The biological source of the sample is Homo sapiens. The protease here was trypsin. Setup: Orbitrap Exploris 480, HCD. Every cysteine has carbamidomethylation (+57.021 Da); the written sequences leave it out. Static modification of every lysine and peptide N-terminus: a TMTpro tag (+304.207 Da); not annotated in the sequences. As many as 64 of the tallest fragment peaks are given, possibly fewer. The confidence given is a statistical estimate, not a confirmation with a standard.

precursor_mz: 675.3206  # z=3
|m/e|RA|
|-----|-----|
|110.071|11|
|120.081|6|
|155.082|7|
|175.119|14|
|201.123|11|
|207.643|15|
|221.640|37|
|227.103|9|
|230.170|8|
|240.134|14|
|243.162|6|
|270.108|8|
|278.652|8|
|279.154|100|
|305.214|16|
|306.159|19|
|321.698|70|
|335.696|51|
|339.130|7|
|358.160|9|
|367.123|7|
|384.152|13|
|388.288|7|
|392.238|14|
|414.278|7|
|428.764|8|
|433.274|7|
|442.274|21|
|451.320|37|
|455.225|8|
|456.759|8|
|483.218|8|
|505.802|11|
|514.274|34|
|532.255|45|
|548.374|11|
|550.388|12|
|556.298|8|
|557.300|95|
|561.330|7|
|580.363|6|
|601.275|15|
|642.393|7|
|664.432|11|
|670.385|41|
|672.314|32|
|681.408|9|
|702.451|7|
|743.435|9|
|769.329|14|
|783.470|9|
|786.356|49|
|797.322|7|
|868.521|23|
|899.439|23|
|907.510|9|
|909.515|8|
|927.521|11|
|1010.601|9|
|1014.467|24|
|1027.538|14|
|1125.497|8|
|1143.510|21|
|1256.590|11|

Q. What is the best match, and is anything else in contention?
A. HDILEDINAS(ph)PEMR
How sure: almost certain

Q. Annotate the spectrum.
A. 110.071: imm H, 175.119: y1, 221.640: b1^2, 227.103: PE internal, 279.154: b2^2, 305.214: intact tag, 306.159: y2, 335.696: b3^2, 358.160: LED internal, 392.238: b4^2, 414.278: a1, 442.274: b1, 456.759: b5^2, 514.274: b6^2, 532.255: y4, 557.300: b2, 601.275: y5-H3PO4, 642.393: a3, 670.385: b3, 672.314: y6-H3PO4, 783.470: b4, 786.356: y7-H3PO4, 899.439: y8-H3PO4, 1014.467: y9-H3PO4, 1027.538: b6, 1143.510: y10-H3PO4, 1256.590: y11-H3PO4

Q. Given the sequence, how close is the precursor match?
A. Theoretical m/z 675.3208; mass error -0.3 ppm.